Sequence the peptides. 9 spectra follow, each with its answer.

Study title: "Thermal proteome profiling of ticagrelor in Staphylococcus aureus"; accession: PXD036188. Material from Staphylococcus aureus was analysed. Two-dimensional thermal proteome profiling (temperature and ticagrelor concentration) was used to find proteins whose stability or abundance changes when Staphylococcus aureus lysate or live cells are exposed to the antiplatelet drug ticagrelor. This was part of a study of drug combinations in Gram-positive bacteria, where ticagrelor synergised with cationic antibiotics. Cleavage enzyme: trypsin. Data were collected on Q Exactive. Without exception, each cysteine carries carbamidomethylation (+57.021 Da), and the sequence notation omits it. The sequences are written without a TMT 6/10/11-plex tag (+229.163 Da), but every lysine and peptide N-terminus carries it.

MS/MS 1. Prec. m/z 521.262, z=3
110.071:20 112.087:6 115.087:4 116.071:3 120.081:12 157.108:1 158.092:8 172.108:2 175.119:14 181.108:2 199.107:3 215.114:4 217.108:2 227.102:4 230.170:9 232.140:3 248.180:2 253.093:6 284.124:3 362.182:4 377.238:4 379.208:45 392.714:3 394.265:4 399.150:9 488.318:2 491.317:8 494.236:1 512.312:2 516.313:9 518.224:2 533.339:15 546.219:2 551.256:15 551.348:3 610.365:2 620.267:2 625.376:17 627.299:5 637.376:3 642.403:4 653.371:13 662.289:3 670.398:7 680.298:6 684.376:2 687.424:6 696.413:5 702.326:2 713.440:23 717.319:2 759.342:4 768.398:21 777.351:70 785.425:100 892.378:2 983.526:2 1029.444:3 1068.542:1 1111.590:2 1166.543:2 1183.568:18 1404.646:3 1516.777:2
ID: FRHDPEGDFGR
Confidence: near certain
Molecular formula: C66[13C]4H101N20[15N]O20
Calculated mass: 1560.7636 Da
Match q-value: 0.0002
From protein: Regulatory protein MsrR (msrR, Q931S1)
Precursor neutral mass: 1560.764 Da
Assigned peaks:
| m/z | ion |
|---|---|
| 110.071 | imm(H) |
| 112.087 | imm(R-NH3) |
| 120.081 | imm(F) |
| 157.108 | y1-H2O |
| 158.092 | y1-NH3 |
| 175.119 | y1 |
| 199.107 | int. PE-CO |
| 215.114 | y2-NH3 |
| 227.102 | int. PE |
| 230.170 | tag ion |
| 232.140 | y2 |
| 253.093 | int. HD |
| 284.124 | int. PEG |
| 362.182 | y3-NH3 |
| 377.238 | b1 |
| 379.208 | y3 |
| 399.150 | int. DPEG |
| 494.236 | y4 |
| 516.313 | b2-NH3 |
| 533.339 | b2 |
| 546.219 | int. PEGDF |
| 551.256 | y5 |
| 642.403 | a3 |
| 653.371 | b3-NH3 |
| 662.289 | y6-H2O |
| 670.398 | b3 |
| 680.298 | y6 |
| 759.342 | y7-H2O |
| 768.398 | b4-NH3 |
| 777.351 | y7 |
| 785.425 | b4 |
| 892.378 | y8 |
| 1029.444 | y9 |
| 1068.542 | b7 |
| 1166.543 | b8-NH3 |
| 1183.568 | b8 |

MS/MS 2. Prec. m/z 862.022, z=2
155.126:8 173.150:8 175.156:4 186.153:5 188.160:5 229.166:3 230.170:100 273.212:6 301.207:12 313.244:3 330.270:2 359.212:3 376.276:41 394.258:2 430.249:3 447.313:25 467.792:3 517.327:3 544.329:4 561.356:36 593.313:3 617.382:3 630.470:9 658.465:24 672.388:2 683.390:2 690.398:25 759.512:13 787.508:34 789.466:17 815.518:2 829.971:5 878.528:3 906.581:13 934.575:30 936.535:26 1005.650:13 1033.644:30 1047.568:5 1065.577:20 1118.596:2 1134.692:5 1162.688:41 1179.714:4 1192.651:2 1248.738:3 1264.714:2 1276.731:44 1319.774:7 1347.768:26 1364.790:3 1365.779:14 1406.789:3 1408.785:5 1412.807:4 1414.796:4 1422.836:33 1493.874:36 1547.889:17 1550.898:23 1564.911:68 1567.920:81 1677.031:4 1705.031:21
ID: AKEFVENAK
Confidence: near certain
Molecular formula: C70[13C]12H134N15[15N]3O21
Calculated mass: 1722.0285 Da
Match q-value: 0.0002
From protein: UPF0337 protein SAV0840 (SAV0840, Q99VG5)
Precursor neutral mass: 1722.029 Da
Assigned peaks:
| m/z | ion |
|---|---|
| 230.170 | tag ion |
| 273.212 | a1 |
| 301.207 | b1 |
| 376.276 | y1 |
| 447.313 | y2 |
| 467.792 | b4 2+ |
| 517.327 | b5 2+ |
| 544.329 | y3-NH3 |
| 561.356 | y3 |
| 630.470 | a2 |
| 658.465 | b2 |
| 672.388 | y4-H2O |
| 690.398 | y4 |
| 759.512 | a3 |
| 787.508 | b3 |
| 789.466 | y5 |
| 906.581 | a4 |
| 934.575 | b4 |
| 936.535 | y6 |
| 1005.650 | a5 |
| 1033.644 | b5 |
| 1047.568 | y7-H2O |
| 1065.577 | y7 |
| 1134.692 | a6 |
| 1162.688 | b6 |
| 1248.738 | a7 |
| 1276.731 | b7 |
| 1319.774 | a8 |
| 1347.768 | b8 |
| 1422.836 | y8 |

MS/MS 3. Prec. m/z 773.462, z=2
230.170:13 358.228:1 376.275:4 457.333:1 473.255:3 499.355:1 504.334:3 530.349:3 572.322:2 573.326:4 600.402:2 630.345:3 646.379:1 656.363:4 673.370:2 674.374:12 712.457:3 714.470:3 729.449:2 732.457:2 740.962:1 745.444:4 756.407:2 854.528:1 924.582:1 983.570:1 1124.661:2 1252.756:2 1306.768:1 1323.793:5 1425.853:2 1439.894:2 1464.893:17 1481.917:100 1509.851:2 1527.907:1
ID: LREGM(ox)PIGAK
Confidence: very likely
Molecular formula: C62[13C]8H122N16[15N]2O18S
Calculated mass: 1544.9114 Da
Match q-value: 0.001
From protein: Large ribosomal subunit protein uL5 (rplE, Q99S33)
Precursor neutral mass: 1544.909 Da
Assigned peaks:
| m/z | ion |
|---|---|
| 230.170 | tag ion |
| 376.275 | y1 |
| 499.355 | b2 |
| 504.334 | y3 |
| 600.402 | a3 |
| 714.470 | y5 |
| 854.528 | y7-CH4SO |
| 983.570 | y8-CH4SO |

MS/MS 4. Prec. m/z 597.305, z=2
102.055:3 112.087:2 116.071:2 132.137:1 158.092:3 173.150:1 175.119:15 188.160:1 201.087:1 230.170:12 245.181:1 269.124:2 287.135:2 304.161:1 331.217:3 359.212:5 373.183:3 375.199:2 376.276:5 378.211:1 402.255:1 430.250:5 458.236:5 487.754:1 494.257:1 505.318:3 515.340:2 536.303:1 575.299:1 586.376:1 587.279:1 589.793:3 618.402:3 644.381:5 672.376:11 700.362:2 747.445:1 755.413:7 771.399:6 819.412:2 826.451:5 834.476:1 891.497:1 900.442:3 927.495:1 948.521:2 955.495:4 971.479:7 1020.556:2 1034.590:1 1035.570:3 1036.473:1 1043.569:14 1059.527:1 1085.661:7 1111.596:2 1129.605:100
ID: EALEM(ox)AER
Confidence: near certain
Molecular formula: C46[13C]4H85N12[15N]O18S
Calculated mass: 1192.5961 Da
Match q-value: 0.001
From protein: Translation initiation factor IF-3 (infC, P65139)
Precursor neutral mass: 1192.595 Da
Assigned peaks:
| m/z | ion |
|---|---|
| 102.055 | imm(E) |
| 112.087 | imm(R-NH3) |
| 158.092 | y1-NH3 |
| 175.119 | y1 |
| 230.170 | tag ion |
| 287.135 | y2-NH3 |
| 304.161 | y2 |
| 331.217 | a1 |
| 359.212 | b1 |
| 375.199 | y3 |
| 402.255 | a2 |
| 430.250 | b2 |
| 458.236 | y4-CH4SO |
| 515.340 | a3 |
| 587.279 | y5-CH4SO |
| 644.381 | a4 |
| 672.376 | b4 |
| 700.362 | y6-CH4SO |
| 755.413 | b5-CH4SO |
| 771.399 | y7-CH4SO |
| 819.412 | b5 |
| 826.451 | b6-CH4SO |
| 955.495 | b7-CH4SO |

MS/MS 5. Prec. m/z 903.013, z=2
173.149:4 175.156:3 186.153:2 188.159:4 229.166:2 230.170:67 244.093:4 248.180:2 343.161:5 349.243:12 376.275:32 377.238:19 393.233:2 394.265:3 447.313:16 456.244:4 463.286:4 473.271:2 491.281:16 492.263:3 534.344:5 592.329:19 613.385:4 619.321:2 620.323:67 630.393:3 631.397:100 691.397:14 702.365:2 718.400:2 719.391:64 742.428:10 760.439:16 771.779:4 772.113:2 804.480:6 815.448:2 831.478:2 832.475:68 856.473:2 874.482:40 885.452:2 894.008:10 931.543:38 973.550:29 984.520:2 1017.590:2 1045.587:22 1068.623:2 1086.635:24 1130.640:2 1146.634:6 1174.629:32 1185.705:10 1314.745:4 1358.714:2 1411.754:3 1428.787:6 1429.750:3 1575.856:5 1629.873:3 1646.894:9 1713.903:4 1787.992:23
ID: FNEVLVNEPSAK
Confidence: near certain
Molecular formula: C76[13C]8H135N17[15N]2O24
Calculated mass: 1804.0136 Da
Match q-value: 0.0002
From protein: ATP-dependent Clp protease ATP-binding subunit ClpL (clpL, Q99R88)
Precursor neutral mass: 1804.011 Da
Assigned peaks:
| m/z | ion |
|---|---|
| 230.170 | tag ion |
| 244.093 | int. NE |
| 343.161 | int. NEV |
| 349.243 | a1 |
| 376.275 | y1 |
| 377.238 | b1 |
| 447.313 | y2 |
| 456.244 | int. NEVL |
| 463.286 | a2 |
| 473.271 | b2-H2O |
| 491.281 | b2 |
| 534.344 | y3 |
| 592.329 | a3 |
| 613.385 | y4-H2O |
| 620.323 | b3 |
| 631.397 | y4 |
| 691.397 | a4 |
| 702.365 | b4-NH3 |
| 719.391 | b4 |
| 742.428 | y5-H2O |
| 760.439 | y5 |
| 804.480 | a5 |
| 815.448 | b5-NH3 |
| 832.475 | b5 |
| 856.473 | y6-H2O |
| 874.482 | y6 |
| 894.008 | precursor-H2O 2+ |
| 931.543 | b6 |
| 973.550 | y7 |
| 1017.590 | a7 |
| 1045.587 | b7 |
| 1068.623 | y8-H2O |
| 1086.635 | y8 |
| 1146.634 | a8 |
| 1174.629 | b8 |
| 1185.705 | y9 |
| 1314.745 | y10 |
| 1358.714 | b10 |
| 1428.787 | y11 |
| 1429.750 | b11 |

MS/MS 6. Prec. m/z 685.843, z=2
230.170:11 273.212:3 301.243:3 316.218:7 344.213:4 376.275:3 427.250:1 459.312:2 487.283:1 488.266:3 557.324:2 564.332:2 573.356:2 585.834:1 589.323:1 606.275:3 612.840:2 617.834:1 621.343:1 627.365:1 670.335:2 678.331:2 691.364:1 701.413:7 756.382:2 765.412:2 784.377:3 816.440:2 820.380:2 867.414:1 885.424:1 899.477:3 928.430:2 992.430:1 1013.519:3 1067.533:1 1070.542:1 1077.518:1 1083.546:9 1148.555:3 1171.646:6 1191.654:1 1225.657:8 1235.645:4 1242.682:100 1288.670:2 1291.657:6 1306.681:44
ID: NM(ox)DQNM(ox)K
Confidence: very likely
Molecular formula: C49[13C]8H97N13[15N]2O19S2
Calculated mass: 1369.6736 Da
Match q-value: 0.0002
From protein: UPF0154 protein SAV1343 (SAV1343, P67290)
Precursor neutral mass: 1369.671 Da
Assigned peaks:
| m/z | ion |
|---|---|
| 230.170 | tag ion |
| 316.218 | a1 |
| 344.213 | b1 |
| 376.275 | y1 |
| 427.250 | b2-CH4SO |
| 459.312 | y2-CH4SO |
| 573.356 | y3-CH4SO |
| 606.275 | b3 |
| 670.335 | b4-CH4SO |
| 701.413 | y4-CH4SO |
| 765.412 | y4 |
| 784.377 | b5-CH4SO |
| 816.440 | y5-CH4SO |

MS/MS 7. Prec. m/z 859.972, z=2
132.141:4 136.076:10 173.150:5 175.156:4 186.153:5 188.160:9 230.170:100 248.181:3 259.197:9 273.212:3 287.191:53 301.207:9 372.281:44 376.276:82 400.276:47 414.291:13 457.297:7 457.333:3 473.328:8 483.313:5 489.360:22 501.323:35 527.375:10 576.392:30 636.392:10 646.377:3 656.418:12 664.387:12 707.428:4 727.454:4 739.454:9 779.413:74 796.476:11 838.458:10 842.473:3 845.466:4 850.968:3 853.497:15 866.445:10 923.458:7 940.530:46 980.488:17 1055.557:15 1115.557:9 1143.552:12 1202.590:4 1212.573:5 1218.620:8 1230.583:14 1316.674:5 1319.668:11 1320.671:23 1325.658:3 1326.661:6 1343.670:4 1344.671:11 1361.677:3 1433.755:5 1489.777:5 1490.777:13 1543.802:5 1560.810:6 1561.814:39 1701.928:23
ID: GITYDSGGYSIK
Confidence: near certain
Molecular formula: C72[13C]8H125N15[15N]2O24
Calculated mass: 1717.9292 Da
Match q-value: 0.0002
Precursor neutral mass: 1717.929 Da
Assigned peaks:
| m/z | ion |
|---|---|
| 136.076 | imm(Y) |
| 230.170 | tag ion |
| 259.197 | a1 |
| 287.191 | b1 |
| 372.281 | a2 |
| 376.276 | y1 |
| 400.276 | b2 |
| 473.328 | a3 |
| 483.313 | b3-H2O |
| 489.360 | y2 |
| 501.323 | b3 |
| 576.392 | y3 |
| 636.392 | a4 |
| 646.377 | b4-H2O |
| 664.387 | b4 |
| 739.454 | y4 |
| 779.413 | b5 |
| 796.476 | y5 |
| 850.968 | precursor-H2O 2+ |
| 853.497 | y6 |
| 866.445 | b6 |
| 923.458 | b7 |
| 940.530 | y7 |
| 980.488 | b8 |
| 1055.557 | y8 |
| 1115.557 | a9 |
| 1143.552 | b9 |
| 1202.590 | a10 |
| 1212.573 | b10-H2O |
| 1218.620 | y9 |
| 1230.583 | b10 |
| 1319.668 | y10 |
| 1325.658 | b11-H2O |
| 1343.670 | b11 |

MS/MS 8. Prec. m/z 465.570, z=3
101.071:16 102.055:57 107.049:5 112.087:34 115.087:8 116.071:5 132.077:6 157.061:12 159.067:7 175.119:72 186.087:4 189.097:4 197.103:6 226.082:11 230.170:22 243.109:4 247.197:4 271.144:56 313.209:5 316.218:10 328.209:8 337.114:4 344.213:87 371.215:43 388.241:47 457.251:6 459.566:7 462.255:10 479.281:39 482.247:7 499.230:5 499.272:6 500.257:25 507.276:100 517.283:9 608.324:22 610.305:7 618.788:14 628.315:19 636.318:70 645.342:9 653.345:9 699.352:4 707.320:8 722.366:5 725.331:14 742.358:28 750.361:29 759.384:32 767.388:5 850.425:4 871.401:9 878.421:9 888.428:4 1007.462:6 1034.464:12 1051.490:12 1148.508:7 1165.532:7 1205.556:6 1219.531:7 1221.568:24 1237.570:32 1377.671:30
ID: NYENQEGRR
Confidence: near certain
Molecular formula: C54[13C]4H92N19[15N]O20
Calculated mass: 1393.6901 Da
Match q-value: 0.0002
Precursor neutral mass: 1393.688 Da
Assigned peaks:
| m/z | ion |
|---|---|
| 101.071 | imm(Q) |
| 102.055 | imm(E) |
| 112.087 | imm(R-NH3) |
| 175.119 | y1 |
| 230.170 | tag ion |
| 243.109 | int. NQ |
| 313.209 | y2-H2O |
| 316.218 | a1 |
| 344.213 | b1 |
| 371.215 | y3-NH3 |
| 388.241 | y3 |
| 459.566 | precursor-H2O 3+ |
| 479.281 | a2 |
| 499.272 | y4-H2O |
| 500.257 | y4-NH3 |
| 507.276 | b2 |
| 517.283 | y4 |
| 608.324 | a3 |
| 628.315 | y5-NH3 |
| 636.318 | b3 |
| 645.342 | y5 |
| 722.366 | a4 |
| 742.358 | y6-NH3 |
| 750.361 | b4 |
| 759.384 | y6 |
| 850.425 | a5 |
| 871.401 | y7-NH3 |
| 878.421 | b5 |
| 888.428 | y7 |
| 1007.462 | b6 |
| 1034.464 | y8-NH3 |
| 1051.490 | y8 |

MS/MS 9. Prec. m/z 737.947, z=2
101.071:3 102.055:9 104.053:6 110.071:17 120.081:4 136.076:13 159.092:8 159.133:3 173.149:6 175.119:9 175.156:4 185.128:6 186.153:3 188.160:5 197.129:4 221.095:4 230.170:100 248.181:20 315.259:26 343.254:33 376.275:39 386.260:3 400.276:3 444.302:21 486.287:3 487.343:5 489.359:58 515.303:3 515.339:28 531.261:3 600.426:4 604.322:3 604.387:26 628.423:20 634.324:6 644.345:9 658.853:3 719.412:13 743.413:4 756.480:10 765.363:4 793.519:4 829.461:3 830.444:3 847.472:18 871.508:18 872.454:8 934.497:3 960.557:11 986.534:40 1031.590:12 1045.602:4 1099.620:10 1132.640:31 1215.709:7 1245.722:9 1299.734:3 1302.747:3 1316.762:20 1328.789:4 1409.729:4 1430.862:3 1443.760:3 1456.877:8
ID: ITALQDDIK
Confidence: near certain
Molecular formula: C60[13C]8H117N13[15N]2O20
Calculated mass: 1473.8808 Da
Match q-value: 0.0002
Precursor neutral mass: 1473.879 Da
Assigned peaks:
| m/z | ion |
|---|---|
| 101.071 | imm(Q) |
| 185.128 | int. AL |
| 230.170 | tag ion |
| 315.259 | a1 |
| 343.254 | b1 |
| 376.275 | y1 |
| 444.302 | b2 |
| 487.343 | a3 |
| 489.359 | y2 |
| 515.339 | b3 |
| 600.426 | a4 |
| 604.387 | y3 |
| 628.423 | b4 |
| 719.412 | y4 |
| 756.480 | b5 |
| 829.461 | y5-H2O |
| 830.444 | y5-NH3 |
| 847.472 | y5 |
| 871.508 | b6 |
| 960.557 | y6 |
| 986.534 | b7 |
| 1031.590 | y7 |
| 1099.620 | b8 |
| 1132.640 | y8 |